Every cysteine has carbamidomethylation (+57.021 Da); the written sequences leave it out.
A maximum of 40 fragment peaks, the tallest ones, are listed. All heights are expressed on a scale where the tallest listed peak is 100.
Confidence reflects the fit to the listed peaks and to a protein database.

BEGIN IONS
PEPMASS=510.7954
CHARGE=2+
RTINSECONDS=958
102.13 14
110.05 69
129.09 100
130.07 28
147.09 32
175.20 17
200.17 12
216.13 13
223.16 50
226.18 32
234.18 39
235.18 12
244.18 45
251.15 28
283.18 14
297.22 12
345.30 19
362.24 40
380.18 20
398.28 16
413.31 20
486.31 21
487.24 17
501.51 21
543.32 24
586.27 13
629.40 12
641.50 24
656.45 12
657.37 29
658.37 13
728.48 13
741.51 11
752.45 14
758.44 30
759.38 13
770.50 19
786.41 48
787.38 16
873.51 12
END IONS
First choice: HIEPAKTPK
Match probability: 99%
Mods: none
Chemical formula: C46H77N13O13
Error: -0.1 ppm
Bonds covered: 5 of 8
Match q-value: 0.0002
Taxon: Mus musculus
Identified fragments:
129.09	y_1-H2O
223.16	a_2
244.18	y_2
362.24	b_3-H2O
147.09	y_1
226.18	y_2-H2O
251.15	b_2
641.50	y_6
380.18	b_3
770.50	y_7
345.30	y_3
752.45	y_7-H2O

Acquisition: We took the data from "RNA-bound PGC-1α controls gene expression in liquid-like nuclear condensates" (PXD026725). The sample is from Mus musculus. Digestion of the proteins employed trypsin. The fragment scans are low resolution (about ±0.5 m/z).